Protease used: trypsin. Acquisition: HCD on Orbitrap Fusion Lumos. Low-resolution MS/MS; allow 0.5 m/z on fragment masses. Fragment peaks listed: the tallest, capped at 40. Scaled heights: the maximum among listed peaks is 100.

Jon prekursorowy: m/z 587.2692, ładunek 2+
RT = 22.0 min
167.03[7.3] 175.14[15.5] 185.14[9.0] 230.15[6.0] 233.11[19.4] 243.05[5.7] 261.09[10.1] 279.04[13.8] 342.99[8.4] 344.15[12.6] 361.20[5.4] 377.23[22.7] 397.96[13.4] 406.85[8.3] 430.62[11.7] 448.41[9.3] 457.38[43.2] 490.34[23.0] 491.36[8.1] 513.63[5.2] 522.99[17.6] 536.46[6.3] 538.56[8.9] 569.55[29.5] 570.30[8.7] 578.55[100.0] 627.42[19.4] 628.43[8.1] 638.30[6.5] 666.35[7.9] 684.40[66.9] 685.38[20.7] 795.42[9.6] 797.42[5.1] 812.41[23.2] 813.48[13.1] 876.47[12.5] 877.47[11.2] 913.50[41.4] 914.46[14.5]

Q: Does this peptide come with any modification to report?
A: No reportable modification.

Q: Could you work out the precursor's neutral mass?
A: 1172.524 Da [(m/z − 1.00728) × 2].

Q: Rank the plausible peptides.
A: EMTQGHLSDR (confidence 99%)

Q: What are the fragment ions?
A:
- 578.55: prec-H2O 2+
- 684.40: y6
- 457.38: y8 2+
- 913.50: y8
- 812.41: y7
- 490.34: y4 or b4
- 377.23: y3
- 685.38: y6 isotope
- 233.11: a2
- 627.42: y5
- 522.99: y9 2+
- 175.14: y1
- 914.46: y8 isotope
- 813.48: y7 isotope
- 344.15: b3-H2O
- 261.09: b2
- 795.42: y7-NH3
- 448.41: y8-H2O 2+
- 342.99: y6 2+ or b6 2+
- 406.85: y7 2+
- 628.43: y5 isotope
- 243.05: b2-H2O
- 797.42: b7

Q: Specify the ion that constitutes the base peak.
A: m/z 578.55 is assigned as prec-H2O 2+, that is, the whole peptide after loss of water.